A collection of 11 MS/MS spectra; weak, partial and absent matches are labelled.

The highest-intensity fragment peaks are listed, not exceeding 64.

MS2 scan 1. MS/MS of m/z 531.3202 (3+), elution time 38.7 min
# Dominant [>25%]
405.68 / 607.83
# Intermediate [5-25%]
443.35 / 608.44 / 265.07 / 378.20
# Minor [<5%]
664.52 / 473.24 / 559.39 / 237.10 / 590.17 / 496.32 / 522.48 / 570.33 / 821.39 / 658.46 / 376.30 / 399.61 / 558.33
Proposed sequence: TYIPPK(+229.16)GETK(+229.16) - 99%
Mods: a TMT 6/10/11-plex tag on K6 and a TMT 6/10/11-plex tag on K10
Intensity explained: 86%
Cleavages seen: 4 of 9
Order not fixed by the main ion series: T1-Y2, P5-T9
Assigned peaks:
a2 237.10
b2 265.07
y1 376.30
b3 378.20
y7 3+ 405.68
y8 3+ 443.35
y6 2+ 559.39
y7 2+ 607.83
y8 2+ 664.52

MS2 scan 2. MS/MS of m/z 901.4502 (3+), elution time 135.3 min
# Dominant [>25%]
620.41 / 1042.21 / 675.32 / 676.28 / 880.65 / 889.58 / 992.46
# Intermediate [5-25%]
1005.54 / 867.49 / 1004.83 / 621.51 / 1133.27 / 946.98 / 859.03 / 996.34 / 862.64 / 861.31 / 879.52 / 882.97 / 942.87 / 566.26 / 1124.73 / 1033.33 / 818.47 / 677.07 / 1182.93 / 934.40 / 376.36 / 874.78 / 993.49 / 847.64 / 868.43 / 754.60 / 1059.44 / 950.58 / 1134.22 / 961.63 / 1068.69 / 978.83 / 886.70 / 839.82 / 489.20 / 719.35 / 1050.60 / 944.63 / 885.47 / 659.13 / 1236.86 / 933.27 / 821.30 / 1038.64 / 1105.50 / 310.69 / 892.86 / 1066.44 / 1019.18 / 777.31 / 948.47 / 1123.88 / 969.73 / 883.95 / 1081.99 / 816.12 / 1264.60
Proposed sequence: NYPLNSESDNVTNYIC(+57.02)VVPFK(+229.16) - 75%; alternatively anything else - 25%
Assigned peaks:
y3 2+ 310.69
y1 376.36
y3 620.41
y3 13C 621.51
y4 719.35
y5 or b7 818.47
b16 2+ or y14 2+ 942.87
y6-NH3 961.63
b17 2+ or a9 992.46
b18 2+ 1042.21

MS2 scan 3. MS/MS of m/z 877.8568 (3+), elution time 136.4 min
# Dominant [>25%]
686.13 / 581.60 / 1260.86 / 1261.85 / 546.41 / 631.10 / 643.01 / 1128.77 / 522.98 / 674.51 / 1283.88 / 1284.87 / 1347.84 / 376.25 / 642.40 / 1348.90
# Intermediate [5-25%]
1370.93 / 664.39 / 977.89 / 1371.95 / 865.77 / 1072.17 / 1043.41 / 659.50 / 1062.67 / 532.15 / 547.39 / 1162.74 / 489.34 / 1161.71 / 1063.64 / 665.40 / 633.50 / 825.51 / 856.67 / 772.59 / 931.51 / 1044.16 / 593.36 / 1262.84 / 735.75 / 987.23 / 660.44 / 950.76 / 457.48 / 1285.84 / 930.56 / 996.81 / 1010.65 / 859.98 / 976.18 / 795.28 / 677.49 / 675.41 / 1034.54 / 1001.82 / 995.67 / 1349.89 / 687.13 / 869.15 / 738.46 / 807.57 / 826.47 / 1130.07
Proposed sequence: (+229.16)-YTVAPTSLVVSPGQQTLLGLK(+229.16) selected as M+1 - 45%; alternatively (+229.16)-YTVAPTSLVVSPGQ(+0.98)QTLLGLK(+229.16) - 40%; alternatively (+229.16)-YTVAPTSLVVSPGQQ(+0.98)TLLGLK(+229.16) - 10%
Protein: Transmembrane protein 209 (TMEM209, Q96SK2)
Organism: Homo sapiens
Assigned peaks for the first candidate:
y1 376.25
y2 489.34
y3 546.41
y3 13C 547.39
b9 2+ 581.60
b3 593.36
b10 2+ 631.10
y10-H2O 2+ 633.50
y10 2+ 642.40
y4 659.50
y4 13C 660.44
b4 664.39
b4 13C 665.40
b11 2+ 674.51
y11 2+ 686.13
y12 2+ 735.75
y5 772.59
y6-NH3 856.67
b7-H2O 931.51
y7 1001.82
y18-H2O 2+ 1010.65
b18 2+ 1043.41
b8 1062.67
b8 13C 1063.64
b9 1161.71
b10 1260.86
b10 13C 1261.85
y10 1283.88
y10 13C 1284.87
b11 1347.84
b11 13C 1348.90
y11 1370.93
y11 13C 1371.95

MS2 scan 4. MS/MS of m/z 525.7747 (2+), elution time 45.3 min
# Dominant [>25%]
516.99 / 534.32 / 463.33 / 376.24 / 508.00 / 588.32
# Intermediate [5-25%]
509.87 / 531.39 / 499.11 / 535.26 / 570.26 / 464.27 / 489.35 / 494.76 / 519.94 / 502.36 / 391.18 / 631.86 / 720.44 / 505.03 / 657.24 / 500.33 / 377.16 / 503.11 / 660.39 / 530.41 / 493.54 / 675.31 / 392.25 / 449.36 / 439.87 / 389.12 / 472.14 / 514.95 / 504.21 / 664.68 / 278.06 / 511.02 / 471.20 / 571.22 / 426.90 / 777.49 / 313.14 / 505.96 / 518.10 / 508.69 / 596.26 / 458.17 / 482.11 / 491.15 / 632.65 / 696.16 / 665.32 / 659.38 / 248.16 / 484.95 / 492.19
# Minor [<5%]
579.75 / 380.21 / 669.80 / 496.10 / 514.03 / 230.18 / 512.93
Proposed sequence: DGTGWASK(+229.16) - 99%
Mods: a TMT 6/10/11-plex tag on K8
Intensity explained: 52%
Cleavages seen: 6 of 7
Order not fixed by the main ion series: D1-G2
Assigned peaks:
b4-H2O 313.14
y1 376.24
y1 13C 377.16
y6 2+ 439.87
y2 463.33
y2 13C 464.27
b5-H2O 499.11
p-H2O 2+ 516.99
y3 534.32
y3 13C 535.26
b6-H2O 570.26
b6-H2O 13C 571.22
b6 588.32
b7-H2O 657.24
b7 675.31
y4 720.44
y5 777.49

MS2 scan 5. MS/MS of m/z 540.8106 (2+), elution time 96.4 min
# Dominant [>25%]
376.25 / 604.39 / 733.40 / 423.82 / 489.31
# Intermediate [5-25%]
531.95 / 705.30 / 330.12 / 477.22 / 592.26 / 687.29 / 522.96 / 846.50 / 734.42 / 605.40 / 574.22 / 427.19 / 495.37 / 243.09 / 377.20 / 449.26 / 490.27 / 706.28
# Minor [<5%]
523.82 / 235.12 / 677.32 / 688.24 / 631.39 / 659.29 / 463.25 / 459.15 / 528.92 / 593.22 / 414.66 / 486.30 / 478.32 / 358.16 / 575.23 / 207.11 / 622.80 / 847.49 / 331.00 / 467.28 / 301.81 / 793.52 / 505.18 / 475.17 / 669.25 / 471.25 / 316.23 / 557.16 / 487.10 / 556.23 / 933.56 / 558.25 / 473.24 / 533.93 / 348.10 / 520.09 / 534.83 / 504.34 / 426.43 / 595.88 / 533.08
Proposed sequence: FSIEDLK(+229.16) - 99%
Mods: a TMT 6/10/11-plex tag on K7
Intensity explained: 82%
Cleavages seen: 6 of 6
Protein: Thymocyte nuclear protein 1 (THYN1, Q9P016)
Organism: Homo sapiens
Order not fixed by the main ion series: none
Assigned peaks:
a2 207.11
b2 235.12
b3-H2O 330.12
y1 376.25
y1 13C 377.20
y5 2+ 423.82
a4 449.26
b4-H2O 459.15
y6 2+ 467.28
b4 477.22
b4 13C 478.32
y2 489.31
y2 13C 490.27
p-H2O 2+ 531.95
b5-H2O 574.22
b5-H2O 13C 575.23
b5 592.26
b5 13C 593.22
y3 604.39
y3 13C 605.40
a6 677.32
b6-H2O 687.29
b6-H2O 13C 688.24
b6 705.30
b6 13C 706.28
y4 733.40
y4 13C 734.42
y5 846.50
y5 13C 847.49
y6 933.56

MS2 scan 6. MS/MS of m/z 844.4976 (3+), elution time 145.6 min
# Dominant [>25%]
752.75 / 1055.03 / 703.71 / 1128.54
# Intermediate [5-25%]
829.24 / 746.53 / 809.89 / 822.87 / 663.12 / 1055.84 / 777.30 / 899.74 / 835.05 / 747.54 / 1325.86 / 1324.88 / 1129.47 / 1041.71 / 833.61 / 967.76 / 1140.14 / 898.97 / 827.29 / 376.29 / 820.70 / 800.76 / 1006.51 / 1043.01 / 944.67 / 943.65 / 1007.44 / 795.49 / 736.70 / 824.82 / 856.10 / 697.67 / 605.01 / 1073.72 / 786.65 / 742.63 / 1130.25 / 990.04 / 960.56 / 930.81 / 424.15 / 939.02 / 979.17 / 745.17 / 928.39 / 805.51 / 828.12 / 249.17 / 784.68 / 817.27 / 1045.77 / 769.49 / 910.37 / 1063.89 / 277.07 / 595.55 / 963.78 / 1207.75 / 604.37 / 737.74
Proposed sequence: YIFPTLDK(+229.16)PSVVSLQNLIVR - 80%; alternatively anything else - 20%
Assigned peaks:
a2 249.17
b2 277.07
b3 424.15
y12 2+ 663.12
y17 3+ 703.71
y6 742.63
y18 3+ 752.75
b12 2+ 795.49
y14 2+ 898.97
y16 2+ 1006.51
y9 1041.71
y17-H2O 2+ 1045.77
y17 2+ 1055.03
y18 2+ 1128.54
b8 1207.75
y12 1324.88
y12 13C 1325.86

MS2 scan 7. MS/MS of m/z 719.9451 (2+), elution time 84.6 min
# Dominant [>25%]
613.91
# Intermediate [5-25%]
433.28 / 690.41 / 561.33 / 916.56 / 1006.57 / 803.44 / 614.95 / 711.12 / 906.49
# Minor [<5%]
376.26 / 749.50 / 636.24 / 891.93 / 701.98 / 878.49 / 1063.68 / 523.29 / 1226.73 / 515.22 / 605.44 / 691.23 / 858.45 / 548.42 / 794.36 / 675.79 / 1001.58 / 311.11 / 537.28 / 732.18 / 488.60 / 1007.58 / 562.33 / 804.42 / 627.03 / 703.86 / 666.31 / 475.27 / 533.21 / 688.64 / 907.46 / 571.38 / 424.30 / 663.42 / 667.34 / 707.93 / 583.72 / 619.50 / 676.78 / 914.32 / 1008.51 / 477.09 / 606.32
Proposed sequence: IVPNVLLEQGK(+229.16) - 99%
Mods: a TMT 6/10/11-plex tag on K11
Intensity explained: 73%
Cleavages seen: 7 of 10
Protein: Citrate synthase, mitochondrial (CS, O75390)
Organism: Homo sapiens
Order not fixed by the main ion series: I1-V2, P3-V5
Assigned peaks:
y1 376.26
y2 433.28
b5 523.29
y3 561.33
y3 13C 562.33
y9 2+ 613.91
y4 690.41
y4 13C 691.23
p-H2O 2+ 711.12
b7 749.50
y5 803.44
y5 13C 804.42
b8 878.49
y6 916.56
b9 1006.57
b9 13C 1007.58
b10 1063.68
y9 1226.73

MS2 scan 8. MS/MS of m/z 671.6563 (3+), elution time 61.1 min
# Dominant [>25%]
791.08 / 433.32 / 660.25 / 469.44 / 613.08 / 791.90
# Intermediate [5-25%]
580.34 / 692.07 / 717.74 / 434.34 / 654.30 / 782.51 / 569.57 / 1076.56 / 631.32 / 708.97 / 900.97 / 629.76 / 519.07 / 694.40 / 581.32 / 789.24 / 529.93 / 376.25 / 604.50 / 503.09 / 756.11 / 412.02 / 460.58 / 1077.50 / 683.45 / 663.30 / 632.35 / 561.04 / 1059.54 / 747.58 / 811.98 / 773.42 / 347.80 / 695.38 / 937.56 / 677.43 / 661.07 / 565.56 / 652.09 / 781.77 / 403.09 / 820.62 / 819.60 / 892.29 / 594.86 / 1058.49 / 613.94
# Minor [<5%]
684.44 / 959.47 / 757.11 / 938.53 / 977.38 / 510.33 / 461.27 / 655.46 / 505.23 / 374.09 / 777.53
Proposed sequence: NVC(+57.02)EQGTSTVDQNFGK(+229.16) - 99%
Mods: carbamidomethylation on C3 and a TMT 6/10/11-plex tag on K16
Intensity explained: 72%
Cleavages seen: 13 of 15
Protein: TP53-binding protein 1 (TP53BP1, Q12888)
Organism: Homo sapiens
Order not fixed by the main ion series: N1-C3
Assigned peaks:
y4 2+ 347.80
b3 374.09
y1 376.25
y5 2+ 412.02
y2 433.32
y2 13C 434.34
y6 2+ 469.44
b4 503.09
y7 2+ 519.07
b10-H2O 2+ 529.93
y8 2+ 569.57
y3 580.34
y3 13C 581.32
y9 2+ 613.08
b5 631.32
y10-H2O 2+ 654.30
b12 2+ 660.25
y10 2+ 663.30
y11 2+ 692.07
y4 694.40
y4 13C 695.38
b13 2+ 717.74
y12 2+ 756.11
b7 789.24
b14 2+ 791.08
y13 2+ 820.62
y6 937.56
b9 977.38
b10-H2O 1058.49
b10 1076.56
b10 13C 1077.50

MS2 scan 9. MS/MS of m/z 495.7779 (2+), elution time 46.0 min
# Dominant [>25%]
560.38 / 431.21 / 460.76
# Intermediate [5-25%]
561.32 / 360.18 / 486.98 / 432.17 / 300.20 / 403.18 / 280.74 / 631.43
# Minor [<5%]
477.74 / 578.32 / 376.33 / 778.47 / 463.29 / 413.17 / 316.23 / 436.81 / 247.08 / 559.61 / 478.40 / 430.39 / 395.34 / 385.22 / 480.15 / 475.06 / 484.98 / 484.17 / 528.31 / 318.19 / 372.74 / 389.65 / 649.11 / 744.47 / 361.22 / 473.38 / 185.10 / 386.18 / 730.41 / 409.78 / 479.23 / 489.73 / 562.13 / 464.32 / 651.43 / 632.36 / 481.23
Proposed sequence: MDLAPSK(+229.16) - 99%
Mods: a TMT 6/10/11-plex tag on K7
Intensity explained: 71%
Cleavages seen: 6 of 6
Protein: Microtubule-associated protein 4 (MAP4, P27816)
Organism: Homo sapiens
Order not fixed by the main ion series: none
Assigned peaks:
b2 247.08
y4 2+ 316.23
b3 360.18
b3 13C 361.22
y1 376.33
a4 403.18
b4-H2O 413.17
y6 2+ 430.39
b4 431.21
b4 13C 432.17
y2 463.29
y2 13C 464.32
p-H2O 2+ 486.98
y3 560.38
y3 13C 561.32
y4 631.43
y4 13C 632.36

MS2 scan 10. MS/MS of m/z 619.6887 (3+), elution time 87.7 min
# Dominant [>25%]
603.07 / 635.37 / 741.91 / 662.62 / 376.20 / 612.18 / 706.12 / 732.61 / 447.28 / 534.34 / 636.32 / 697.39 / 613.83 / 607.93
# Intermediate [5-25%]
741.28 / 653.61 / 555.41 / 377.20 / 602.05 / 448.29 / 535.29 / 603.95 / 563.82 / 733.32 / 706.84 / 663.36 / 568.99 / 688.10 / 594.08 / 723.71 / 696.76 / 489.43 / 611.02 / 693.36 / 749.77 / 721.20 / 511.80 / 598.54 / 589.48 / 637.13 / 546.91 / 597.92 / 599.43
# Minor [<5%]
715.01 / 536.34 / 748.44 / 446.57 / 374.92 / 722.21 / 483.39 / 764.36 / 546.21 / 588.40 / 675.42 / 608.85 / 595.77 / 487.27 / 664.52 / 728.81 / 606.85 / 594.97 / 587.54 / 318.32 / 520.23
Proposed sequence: K(+229.16)EFSPFGSITSAK(+229.16) - 90%
Mods: a TMT 6/10/11-plex tag on K1 and a TMT 6/10/11-plex tag on K13
Intensity explained: 52%
Cleavages seen: 7 of 12
Protein: Polyadenylate-binding protein 4 (PABPC4, Q13310)
Organism: Homo sapiens
Order not fixed by the main ion series: K1-E2, F3-S4, P5-S8
Assigned peaks:
y1 376.20
y1 13C 377.20
y2 447.28
y2 13C 448.29
b2 487.27
y3 534.34
y3 13C 535.29
b8 2+ 555.41
y9 2+ 568.99
y10 2+ or b9 2+ 612.18
p-H2O 3+ 613.83
y4 635.37
y4 13C 636.32
b10 2+ 662.62
b11 2+ 706.12
b12 2+ or y12-H2O 2+ 741.28
y5 748.44

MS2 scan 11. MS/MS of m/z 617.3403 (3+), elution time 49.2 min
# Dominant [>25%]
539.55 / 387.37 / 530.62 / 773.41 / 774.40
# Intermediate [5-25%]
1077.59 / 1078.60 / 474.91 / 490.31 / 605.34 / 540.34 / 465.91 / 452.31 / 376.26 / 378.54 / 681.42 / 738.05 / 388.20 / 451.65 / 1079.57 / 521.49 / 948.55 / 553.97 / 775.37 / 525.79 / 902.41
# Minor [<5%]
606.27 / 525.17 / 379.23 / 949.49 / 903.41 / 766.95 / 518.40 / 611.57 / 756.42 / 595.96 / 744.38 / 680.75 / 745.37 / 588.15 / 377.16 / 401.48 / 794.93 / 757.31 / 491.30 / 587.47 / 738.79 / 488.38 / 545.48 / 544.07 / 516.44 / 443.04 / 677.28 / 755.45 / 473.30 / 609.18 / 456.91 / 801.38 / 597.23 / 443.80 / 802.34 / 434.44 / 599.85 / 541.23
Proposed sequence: K(+229.16)GTVEGFEPADNK(+229.16) - 85%; alternatively (+229.16)-KGTVEGFEPADNK(+229.16) - 10%
Mods: a TMT 6/10/11-plex tag on K1 and a TMT 6/10/11-plex tag on K13
Intensity explained: 63%
Cleavages seen: 6 of 12
Protein: Signal recognition particle 14 kDa protein (SRP14, P37108)
Organism: Homo sapiens
Order not fixed by the main ion series: K1-E5, G6-F7, P9-A10
Assigned peaks for the first candidate:
y1 376.26
y1 13C 377.16
a2 or y5 2+ 387.37
b7-H2O 2+ 465.91
b7 2+ 474.91
a3 488.38
y2 490.31
y2 13C 491.30
b8 2+ 539.55
y8 2+ 553.97
y3 605.34
y3 13C 606.27
b5 744.38
y5-NH3 756.42
y5 773.41
y5 13C 774.40
y6 902.41
b7 948.55
b7 13C 949.49
b8 1077.59

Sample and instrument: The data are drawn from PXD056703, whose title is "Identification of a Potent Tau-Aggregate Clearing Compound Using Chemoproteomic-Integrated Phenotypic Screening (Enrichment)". Taxonomy: Homo sapiens. Sample conditions: strain: SH-SY5Y; material: cell lysate; extract: streptavidin enrichment of probe-labelled proteins. Protease used: trypsin. MS2 spectra: CID, acquired on Orbitrap Fusion Lumos. Fragment masses are of low resolution, good to about 0.5 m/z.